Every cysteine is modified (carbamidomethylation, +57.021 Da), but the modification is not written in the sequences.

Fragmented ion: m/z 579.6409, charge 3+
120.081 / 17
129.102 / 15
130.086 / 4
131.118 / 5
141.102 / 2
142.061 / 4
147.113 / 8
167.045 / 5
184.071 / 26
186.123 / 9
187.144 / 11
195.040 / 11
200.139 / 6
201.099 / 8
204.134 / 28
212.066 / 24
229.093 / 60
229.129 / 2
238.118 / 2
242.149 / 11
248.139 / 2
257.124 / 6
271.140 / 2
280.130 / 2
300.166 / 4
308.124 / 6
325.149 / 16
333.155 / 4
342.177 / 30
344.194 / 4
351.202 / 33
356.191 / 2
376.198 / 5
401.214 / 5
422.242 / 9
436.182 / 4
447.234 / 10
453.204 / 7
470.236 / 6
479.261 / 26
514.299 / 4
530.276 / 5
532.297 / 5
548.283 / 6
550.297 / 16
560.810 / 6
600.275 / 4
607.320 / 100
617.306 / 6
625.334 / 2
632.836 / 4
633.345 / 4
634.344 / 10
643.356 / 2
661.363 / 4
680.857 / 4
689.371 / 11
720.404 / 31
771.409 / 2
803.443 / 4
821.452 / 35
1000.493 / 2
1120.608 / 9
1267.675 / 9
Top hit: NNLQFGK[+114.0429]TLGAGAFGK
Probability: 0.99
Mods: a diglycine remnant of ubiquitin on K7 | Calculated monoisotopic mass: 1735.9006 Da | Explained intensity: 82% | Backbone bonds with an ion: 14 of 15 | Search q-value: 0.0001 | Source protein: Macrophage colony-stimulating factor 1 receptor (Csf1r, P09581) | Position in protein: 578-593 | Measured neutral mass: 1735.901 Da
Assigned peaks: {"immonium F": 120.081, "y1-H2O": 129.102, "y1-NH3": 130.086, "y1": 147.113, "y2-H2O": 186.123, "a2": 201.099, "y2": 204.134, "b2-NH3": 212.066, "b2": 229.093, "internal-LQ": 242.149, "internal-GAGA": 257.124, "internal-GK[+114.0429]": 300.166, "b3-NH3": 325.149, "internal-QFG": 333.155, "b3": 342.177, "internal-K[+114.0429]T": 344.194, "y3": 351.202, "internal-NLQ": 356.191, "internal-GK[+114.0429]T": 401.214, "y4": 422.242, "internal-FGK[+114.0429]": 447.234, "b4": 470.236, "y5": 479.261, "internal-GK[+114.0429]TL": 514.299, "y10^2": 532.297, "internal-FGK[+114.0429]T": 548.283, "y6": 550.297, "y11^2": 560.810, "b5-NH3": 600.275, "y7": 607.320, "b5": 617.306, "y12-H2O^2": 625.334, "y12^2": 634.344, "y13-H2O^2": 689.371, "y8": 720.404, "y9-H2O": 803.443, "y9": 821.452, "b8-NH3": 1000.493, "y11": 1120.608, "y12": 1267.675}

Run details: Sample: Mus musculus. Sample details: material: macrophages; treatment: lipopolysaccharide; extract: K-ε-GG ubiquitin remnant peptide enrichment. Enzymatic digestion was performed using trypsin. Recorded with HCD fragmentation (instrument: Q Exactive).